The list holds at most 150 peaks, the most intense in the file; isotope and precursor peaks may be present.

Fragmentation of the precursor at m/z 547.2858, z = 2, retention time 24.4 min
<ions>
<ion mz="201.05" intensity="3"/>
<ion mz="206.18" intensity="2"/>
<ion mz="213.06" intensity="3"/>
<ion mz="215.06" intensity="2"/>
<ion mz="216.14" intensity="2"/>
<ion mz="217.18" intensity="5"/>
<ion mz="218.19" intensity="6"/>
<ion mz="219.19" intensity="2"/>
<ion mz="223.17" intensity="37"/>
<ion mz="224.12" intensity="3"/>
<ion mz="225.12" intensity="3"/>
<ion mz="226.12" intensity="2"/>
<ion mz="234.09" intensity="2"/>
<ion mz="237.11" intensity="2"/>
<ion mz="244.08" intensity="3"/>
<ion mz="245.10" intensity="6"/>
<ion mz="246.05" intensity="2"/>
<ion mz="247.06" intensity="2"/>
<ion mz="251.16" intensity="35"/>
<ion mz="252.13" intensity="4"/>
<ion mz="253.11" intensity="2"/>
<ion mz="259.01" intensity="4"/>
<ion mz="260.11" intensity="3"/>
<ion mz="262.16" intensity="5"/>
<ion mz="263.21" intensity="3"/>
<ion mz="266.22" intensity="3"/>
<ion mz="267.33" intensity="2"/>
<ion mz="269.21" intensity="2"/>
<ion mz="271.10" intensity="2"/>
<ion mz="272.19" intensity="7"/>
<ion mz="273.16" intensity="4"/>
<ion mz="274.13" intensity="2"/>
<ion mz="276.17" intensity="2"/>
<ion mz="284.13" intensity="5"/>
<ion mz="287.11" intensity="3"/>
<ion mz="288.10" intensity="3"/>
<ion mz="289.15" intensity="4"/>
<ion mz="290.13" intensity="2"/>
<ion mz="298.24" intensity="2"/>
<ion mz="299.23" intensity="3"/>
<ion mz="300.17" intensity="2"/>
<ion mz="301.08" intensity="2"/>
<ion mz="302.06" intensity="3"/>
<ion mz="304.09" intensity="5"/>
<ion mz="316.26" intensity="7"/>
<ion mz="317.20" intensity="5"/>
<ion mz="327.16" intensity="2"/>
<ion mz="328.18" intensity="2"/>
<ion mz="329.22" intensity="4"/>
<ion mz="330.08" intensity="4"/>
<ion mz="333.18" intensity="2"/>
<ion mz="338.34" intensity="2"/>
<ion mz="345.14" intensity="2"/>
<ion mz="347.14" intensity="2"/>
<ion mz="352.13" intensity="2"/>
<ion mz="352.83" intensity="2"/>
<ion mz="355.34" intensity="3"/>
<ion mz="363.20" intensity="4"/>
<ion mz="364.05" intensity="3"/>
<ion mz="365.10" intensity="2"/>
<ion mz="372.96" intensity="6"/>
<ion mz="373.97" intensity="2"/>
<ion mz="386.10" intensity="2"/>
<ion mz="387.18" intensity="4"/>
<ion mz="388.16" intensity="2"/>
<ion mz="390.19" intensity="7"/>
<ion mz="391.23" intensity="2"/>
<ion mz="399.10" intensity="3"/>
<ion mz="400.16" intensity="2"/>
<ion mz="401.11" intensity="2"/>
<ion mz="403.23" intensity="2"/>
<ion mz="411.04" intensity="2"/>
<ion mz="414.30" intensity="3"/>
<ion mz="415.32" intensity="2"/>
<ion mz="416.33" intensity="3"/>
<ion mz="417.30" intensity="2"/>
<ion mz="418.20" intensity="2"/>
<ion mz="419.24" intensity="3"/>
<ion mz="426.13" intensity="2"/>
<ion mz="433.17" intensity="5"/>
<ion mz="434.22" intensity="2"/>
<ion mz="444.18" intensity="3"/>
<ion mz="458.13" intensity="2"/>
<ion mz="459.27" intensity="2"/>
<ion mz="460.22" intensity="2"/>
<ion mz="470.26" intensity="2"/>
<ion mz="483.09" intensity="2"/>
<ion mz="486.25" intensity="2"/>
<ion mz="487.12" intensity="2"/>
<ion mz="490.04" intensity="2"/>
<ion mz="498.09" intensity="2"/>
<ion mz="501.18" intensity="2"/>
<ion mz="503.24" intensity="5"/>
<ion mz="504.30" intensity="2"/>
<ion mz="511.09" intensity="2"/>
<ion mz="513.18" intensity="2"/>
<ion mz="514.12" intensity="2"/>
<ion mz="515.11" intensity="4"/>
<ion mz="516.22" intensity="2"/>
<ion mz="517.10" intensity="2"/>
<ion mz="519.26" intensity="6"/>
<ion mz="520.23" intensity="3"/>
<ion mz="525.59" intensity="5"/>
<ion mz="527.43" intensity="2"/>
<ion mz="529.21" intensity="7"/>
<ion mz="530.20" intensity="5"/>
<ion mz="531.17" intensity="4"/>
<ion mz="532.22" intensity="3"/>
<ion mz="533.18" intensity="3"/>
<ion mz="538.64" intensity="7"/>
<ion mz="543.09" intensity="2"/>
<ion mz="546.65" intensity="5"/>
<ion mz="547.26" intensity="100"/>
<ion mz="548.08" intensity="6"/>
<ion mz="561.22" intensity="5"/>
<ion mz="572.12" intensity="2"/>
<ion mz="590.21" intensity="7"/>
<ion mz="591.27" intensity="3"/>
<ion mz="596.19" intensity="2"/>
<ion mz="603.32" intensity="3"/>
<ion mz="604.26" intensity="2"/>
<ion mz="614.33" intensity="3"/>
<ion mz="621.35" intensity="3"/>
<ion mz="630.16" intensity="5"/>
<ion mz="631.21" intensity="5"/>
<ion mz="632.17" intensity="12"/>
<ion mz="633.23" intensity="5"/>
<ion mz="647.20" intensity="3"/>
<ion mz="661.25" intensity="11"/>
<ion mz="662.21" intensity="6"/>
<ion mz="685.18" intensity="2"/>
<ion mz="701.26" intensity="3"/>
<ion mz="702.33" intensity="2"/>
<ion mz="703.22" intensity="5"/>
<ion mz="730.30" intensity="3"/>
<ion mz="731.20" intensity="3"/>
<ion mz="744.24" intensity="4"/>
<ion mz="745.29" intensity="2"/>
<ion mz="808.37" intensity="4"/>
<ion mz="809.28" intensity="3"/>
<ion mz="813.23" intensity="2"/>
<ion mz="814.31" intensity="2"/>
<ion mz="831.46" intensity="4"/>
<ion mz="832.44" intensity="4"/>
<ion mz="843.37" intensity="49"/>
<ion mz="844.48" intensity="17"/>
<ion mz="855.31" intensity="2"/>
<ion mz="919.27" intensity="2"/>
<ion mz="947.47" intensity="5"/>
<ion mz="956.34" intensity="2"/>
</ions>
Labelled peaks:
304.09: y2
433.17: y3
843.37: y7
251.16: b2
661.25: b6
223.17: a2
434.22: y3 13C
662.21: b6 13C
844.48: y7 13C
Likeliest peptide: HLPVVDEER [fairly confident]
Formula: C47H76N14O16
Calculated monoisotopic mass: 1092.5564 Da
Matched intensity: 23%
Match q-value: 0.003
Protein match: Acetoin utilization protein AcuB (acuB, P39066)
Position in protein: 34-42
Residues the ladder does not order: H1-L2, P3-D6, E8-R9

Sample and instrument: Material from Bacillus subtilis subsp. subtilis NCIB 3610 = ATCC 6051 = DSM 10 was analysed. Recorded for this sample: strain: NCIB 3610; material: pellicle biofilm cells; time: 28 h. Enzymatic digestion was performed using trypsin. For these spectra the fragmentation method was HCD. The fragment scans are low resolution (about ±0.5 m/z).